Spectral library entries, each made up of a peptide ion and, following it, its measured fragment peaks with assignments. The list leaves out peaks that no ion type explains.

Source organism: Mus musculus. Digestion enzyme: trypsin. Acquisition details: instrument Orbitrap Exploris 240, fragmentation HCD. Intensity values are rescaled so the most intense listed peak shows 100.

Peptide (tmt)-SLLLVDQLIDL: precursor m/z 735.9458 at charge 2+
213.156 4 internal-LV
215.100 4 internal-VD
229.114 6 y2-H2O
230.166 15 cleaved tag
244.089 13 internal-DQ
247.125 3 y2
317.198 4 b1
343.156 3 internal-VDQ
402.285 3 a2
430.279 17 b2
543.361 46 b3
628.450 4 a4
656.444 100 b4
755.510 25 b5
870.534 39 b6
970.599 6 a7
998.592 26 b7
Confidence: almost certain, 99%

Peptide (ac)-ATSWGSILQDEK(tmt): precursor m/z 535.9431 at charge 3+
114.053 9 b1
145.059 5 internal-GS
159.089 58 immonium W
161.090 5 internal-TS-CO
171.074 9 internal-TS-H2O
189.084 5 internal-TS
197.089 51 b2-H2O
215.099 16 b2
230.166 34 cleaved tag
240.131 22 internal-GSI-H2O
242.147 6 internal-LQ
244.089 6 internal-QD
244.104 10 internal-WG
244.154 6 y2-H2O++
246.120 11 internal-SW-CO
258.141 9 internal-GSI
274.114 15 internal-SW
284.120 36 b3-H2O
302.130 10 b3
313.125 19 internal-SWG-H2O
331.135 15 internal-SWG
365.695 11 y4-H2O++
376.270 67 y1
470.196 12 b4-H2O
487.301 23 y2-H2O
505.311 77 y2
527.217 5 b5-H2O
602.325 6 y3-H2O
620.336 100 y3
730.381 11 y4-H2O
731.365 44 y4-NH3
748.391 44 y4
861.473 27 y5
1118.608 5 y8
Confidence: almost certain, 99%

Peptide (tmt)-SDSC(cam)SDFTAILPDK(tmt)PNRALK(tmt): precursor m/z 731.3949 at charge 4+
120.079 67 immonium F
133.041 11 immonium C(cam)
230.166 58 cleaved tag
376.270 40 y1
428.949 32 y7+++
432.222 13 b2
519.253 10 b3
575.028 8 y11+++
575.363 10 y11+++ isotope
634.408 10 y7-NH3++
642.920 67 y7++
679.279 16 b4
740.443 20 y9-NH3++
748.956 100 y9++
766.309 14 b5
805.497 39 y10++
862.037 20 y11++
863.327 7 b6-H2O
881.336 71 b6
897.556 18 y12++
948.079 11 y13++
1028.400 15 b7
1111.437 9 b8-H2O
1129.450 9 b8
1200.483 19 b9
1313.573 10 b10
Confidence: almost certain, 99%

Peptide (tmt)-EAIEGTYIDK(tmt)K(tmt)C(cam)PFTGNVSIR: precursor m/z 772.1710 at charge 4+
120.079 9 immonium F
136.074 16 immonium Y
175.116 35 y1
230.166 100 cleaved tag
331.213 6 a1
359.208 8 b1
430.243 14 b2
543.326 13 b3
622.356 27 y12+++
645.360 8 y6
672.365 15 b4
699.382 9 b12+++
729.387 7 b5
746.403 16 y7
754.404 13 y11++
767.665 6 prec-H2O++++
767.911 8 prec-NH3++++
830.433 10 b6
871.459 13 b17+++
886.143 6 y19+++
893.467 8 y8
909.821 10 y20+++
933.030 8 y12++
990.523 29 y9
1150.549 12 y10
1221.601 19 b9
1272.166 6 y18++
Confidence: almost certain, 99%

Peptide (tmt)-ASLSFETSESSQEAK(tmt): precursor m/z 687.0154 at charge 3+
120.079 61 immonium F
217.079 11 internal-SE
230.166 83 cleaved tag
376.270 57 y1
388.233 16 b2
447.306 82 y2
501.317 31 b3
558.337 23 y3-H2O
570.336 34 b4-H2O
576.346 81 y3
588.347 100 b4
707.422 21 a5
717.402 18 b5-H2O
735.411 66 b5
791.432 23 y5
836.460 20 a6
861.442 12 y6-NH3
864.452 75 b6
878.464 26 y6
965.501 19 b7
Confidence: almost certain, 99%